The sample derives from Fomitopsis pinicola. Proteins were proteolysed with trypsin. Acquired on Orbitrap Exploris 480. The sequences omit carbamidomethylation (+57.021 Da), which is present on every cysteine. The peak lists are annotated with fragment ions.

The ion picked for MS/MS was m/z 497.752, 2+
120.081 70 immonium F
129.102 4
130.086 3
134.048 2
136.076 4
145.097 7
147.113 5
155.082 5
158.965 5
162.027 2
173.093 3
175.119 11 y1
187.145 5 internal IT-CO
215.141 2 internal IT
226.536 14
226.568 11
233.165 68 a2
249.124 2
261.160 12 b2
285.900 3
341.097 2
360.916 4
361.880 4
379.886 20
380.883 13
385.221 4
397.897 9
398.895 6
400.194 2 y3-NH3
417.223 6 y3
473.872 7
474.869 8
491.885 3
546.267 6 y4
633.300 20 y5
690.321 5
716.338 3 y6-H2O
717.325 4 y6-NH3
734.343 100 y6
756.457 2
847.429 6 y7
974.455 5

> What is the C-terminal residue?
R, arginine.

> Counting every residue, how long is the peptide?
Residue count: 8.

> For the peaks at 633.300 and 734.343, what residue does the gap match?
The interval measures 101.043 and matches threonine (T), residue mass 101.048.

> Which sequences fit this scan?
FITSENQR
Match confidence: 99%

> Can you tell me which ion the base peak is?
Assignment for m/z 734.343: y6, i.e. the last 6 residues (TSENQR), charge 1+.